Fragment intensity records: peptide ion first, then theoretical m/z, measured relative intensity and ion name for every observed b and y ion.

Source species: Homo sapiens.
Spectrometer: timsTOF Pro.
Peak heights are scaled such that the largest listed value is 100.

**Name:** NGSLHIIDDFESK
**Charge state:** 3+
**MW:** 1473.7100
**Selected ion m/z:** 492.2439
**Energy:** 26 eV
Mass | height | annotation
:--- | :--- | :---
363.1874 | 63.4 | y3
509.2467 | 26.0 | b5
510.2558 | 97.6 | y4
552.2720 | 100.0 | y9++
608.8140 | 60.2 | y10++
625.2828 | 38.2 | y5
680.8408 | 23.6 | y12++
740.3098 | 52.1 | y6
853.3938 | 40.6 | y7
966.4778 | 21.1 | y8
1103.5367 | 21.1 | y9

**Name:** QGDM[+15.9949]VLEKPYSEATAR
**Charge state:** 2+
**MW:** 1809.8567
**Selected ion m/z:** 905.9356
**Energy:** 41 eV
Mass | height | annotation
:--- | :--- | :---
301.1143 | 83.3 | b3
347.2037 | 100.0 | y3
418.2408 | 88.3 | y4
547.2181 | 68.3 | b5
547.2834 | 93.3 | y5
634.3155 | 95.0 | y6
660.3021 | 40.0 | b6
789.3447 | 76.7 | b7
797.3788 | 41.7 | y7
894.4316 | 71.7 | y8
917.4397 | 21.7 | b8
1022.5266 | 68.3 | y9
1151.5691 | 35.0 | y10
1264.6532 | 73.3 | y11

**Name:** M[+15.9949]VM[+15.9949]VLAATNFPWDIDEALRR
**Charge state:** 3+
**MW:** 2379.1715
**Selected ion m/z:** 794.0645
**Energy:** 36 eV
Mass | height | annotation
:--- | :--- | :---
247.1111 | 42.8 | b2
322.6956 | 90.5 | y5++
394.1465 | 57.1 | b3
493.2149 | 25.7 | b4
515.3412 | 42.8 | y4
587.3042 | 77.1 | y9++
606.2990 | 66.7 | b5
635.8306 | 62.8 | y10++
677.3361 | 40.9 | b6
709.3647 | 64.7 | y11++
766.3862 | 52.4 | y12++
816.9101 | 75.2 | y13++
849.4209 | 30.5 | b8
852.4286 | 100.0 | y14++
872.4948 | 25.7 | y7
887.9472 | 61.9 | y15++
944.4892 | 81.0 | y16++
994.0234 | 65.7 | y17++
1067.5411 | 45.7 | y18++